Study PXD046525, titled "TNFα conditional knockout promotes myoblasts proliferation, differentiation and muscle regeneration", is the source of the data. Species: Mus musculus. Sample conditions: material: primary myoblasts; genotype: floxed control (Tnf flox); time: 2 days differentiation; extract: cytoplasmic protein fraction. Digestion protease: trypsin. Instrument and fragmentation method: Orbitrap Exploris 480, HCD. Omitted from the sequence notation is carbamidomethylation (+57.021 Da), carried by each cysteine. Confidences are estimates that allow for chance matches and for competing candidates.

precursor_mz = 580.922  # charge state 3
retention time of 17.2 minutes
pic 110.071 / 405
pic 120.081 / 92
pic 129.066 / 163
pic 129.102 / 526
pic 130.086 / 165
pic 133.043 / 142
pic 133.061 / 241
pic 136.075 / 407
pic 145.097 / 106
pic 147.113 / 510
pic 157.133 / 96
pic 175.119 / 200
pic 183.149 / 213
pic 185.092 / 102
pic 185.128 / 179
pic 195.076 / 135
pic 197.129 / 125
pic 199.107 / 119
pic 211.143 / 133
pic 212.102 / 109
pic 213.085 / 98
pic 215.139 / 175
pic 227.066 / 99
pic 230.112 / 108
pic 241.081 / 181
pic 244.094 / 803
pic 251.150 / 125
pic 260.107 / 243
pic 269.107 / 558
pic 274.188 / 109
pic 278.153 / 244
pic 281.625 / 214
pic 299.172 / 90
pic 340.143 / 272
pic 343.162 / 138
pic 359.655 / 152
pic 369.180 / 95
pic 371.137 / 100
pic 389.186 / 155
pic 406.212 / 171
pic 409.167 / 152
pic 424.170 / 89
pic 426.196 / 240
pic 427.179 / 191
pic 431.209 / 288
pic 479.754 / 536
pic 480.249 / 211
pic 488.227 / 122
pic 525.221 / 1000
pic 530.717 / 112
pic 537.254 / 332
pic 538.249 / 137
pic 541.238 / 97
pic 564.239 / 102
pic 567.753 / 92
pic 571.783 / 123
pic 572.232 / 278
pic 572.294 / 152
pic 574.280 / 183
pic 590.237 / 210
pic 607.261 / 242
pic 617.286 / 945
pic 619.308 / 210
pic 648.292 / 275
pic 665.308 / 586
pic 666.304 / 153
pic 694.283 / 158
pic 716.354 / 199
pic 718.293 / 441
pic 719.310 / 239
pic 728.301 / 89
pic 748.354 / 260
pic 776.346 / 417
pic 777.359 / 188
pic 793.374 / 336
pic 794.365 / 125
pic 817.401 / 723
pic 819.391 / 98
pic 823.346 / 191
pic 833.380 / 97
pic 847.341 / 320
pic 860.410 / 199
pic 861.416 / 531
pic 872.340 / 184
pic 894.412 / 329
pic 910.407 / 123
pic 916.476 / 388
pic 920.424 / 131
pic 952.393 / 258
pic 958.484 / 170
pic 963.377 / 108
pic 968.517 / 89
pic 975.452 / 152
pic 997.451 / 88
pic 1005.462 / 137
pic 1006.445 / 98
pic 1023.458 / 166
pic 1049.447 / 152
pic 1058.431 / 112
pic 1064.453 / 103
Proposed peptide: MHASYQETQQMQMK (very strong, 99%)
Modified residues: none
Elemental formula: C71H113N21O24S3
Calculated mass: 1739.7429 Da
Backbone bonds with an ion: 12 of 13
From protein: Kinectin (Ktn1, Q61595)
Taxon: Mus musculus
Measured neutral mass: 1739.744 Da
Residues the ladder does not order: M1-H2
Assignments:
m/z 665.308: y5
m/z 269.107: b2
m/z 129.102: y1-H2O
m/z 147.113: y1
m/z 718.293: b6
m/z 776.346: y6-NH3
m/z 136.075: imm. Y
m/z 110.071: imm. H
m/z 793.374: y6
m/z 537.254: y4
m/z 894.412: y7
m/z 847.341: b7
m/z 572.232: b5-H2O
m/z 648.292: y5-NH3
m/z 340.143: b3
m/z 278.153: y2
m/z 590.237: b5
m/z 427.179: b4
m/z 406.212: y3
m/z 1023.458: y8
m/z 130.086: y1-NH3
m/z 389.186: y3-NH3
m/z 409.167: b4-H2O
m/z 359.655: b6 2+
m/z 1005.462: y8-H2O
m/z 1058.431: b9-H2O
m/z 1006.445: y8-NH3
m/z 567.753: y9-NH3 2+
m/z 424.170: b7 2+